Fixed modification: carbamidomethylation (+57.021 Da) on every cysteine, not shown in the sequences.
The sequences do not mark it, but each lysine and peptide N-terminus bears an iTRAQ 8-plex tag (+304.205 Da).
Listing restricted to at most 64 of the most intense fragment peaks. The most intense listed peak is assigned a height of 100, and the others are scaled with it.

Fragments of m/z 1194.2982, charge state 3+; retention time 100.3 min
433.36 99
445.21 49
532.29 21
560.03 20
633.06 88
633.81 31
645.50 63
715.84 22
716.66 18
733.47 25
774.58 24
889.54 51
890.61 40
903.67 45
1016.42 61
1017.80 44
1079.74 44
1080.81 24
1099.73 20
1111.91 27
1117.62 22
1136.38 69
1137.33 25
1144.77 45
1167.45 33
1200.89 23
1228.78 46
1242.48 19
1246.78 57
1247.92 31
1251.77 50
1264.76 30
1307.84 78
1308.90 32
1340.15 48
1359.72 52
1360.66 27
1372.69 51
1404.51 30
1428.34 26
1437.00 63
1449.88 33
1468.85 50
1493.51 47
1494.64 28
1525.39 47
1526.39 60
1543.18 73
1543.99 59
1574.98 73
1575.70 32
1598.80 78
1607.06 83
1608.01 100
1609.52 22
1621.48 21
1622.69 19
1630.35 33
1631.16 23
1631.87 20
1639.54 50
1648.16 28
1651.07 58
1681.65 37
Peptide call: QVLEELTELPVM[Oxidation]VELASDFLDRNTPVFR (prob. 99%)
PTMs: oxidation on M12 | Formula: C153[13C]7H258N39[15N]O50S | Calculated monoisotopic mass: 3579.8801 Da | Precursor error: -2.1 ppm | Matched intensity: 40% | Cleavages seen: 12 of 27 | Measured neutral mass: 3579.873 Da
Marked peaks: b(1) 433.36 | y(10)^2 633.06 | y(27)^2 1574.98 | b(3) 645.50 | y(14) 1651.07 | b(8) 1246.78 | b(9) 1359.72 | y(7) 889.54 | y(25)^2 1468.85 | y(23)^2 1340.15 | y(26)^2 1525.39 | b(8)-H2O 1228.78 | b(5) 903.67 | b(26)^2 1630.35 | b(8) isotope 1247.92 | y(10) 1264.76 | y(24)^2 1404.51 | b(9) isotope 1360.66 | y(19)^2 1111.91 | y(6) 733.47 | b(4) 774.58 | y(9) or b(7) 1117.62 | b(2) 532.29 | b(26)-H2O^2 1621.48 | b(7)-H2O 1099.73

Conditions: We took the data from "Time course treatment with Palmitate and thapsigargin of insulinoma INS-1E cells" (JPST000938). The biological material was derived from Rattus rattus. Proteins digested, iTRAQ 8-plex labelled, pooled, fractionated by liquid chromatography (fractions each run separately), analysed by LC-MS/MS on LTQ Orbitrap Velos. The sample: material: INS-1E insulinoma cells; strain: INS-1E. The sample was digested using trypsin. Fragmentation was carried out by CID, with LTQ Orbitrap Velos as the instrument. Expect fragment mass errors of up to 0.5 m/z.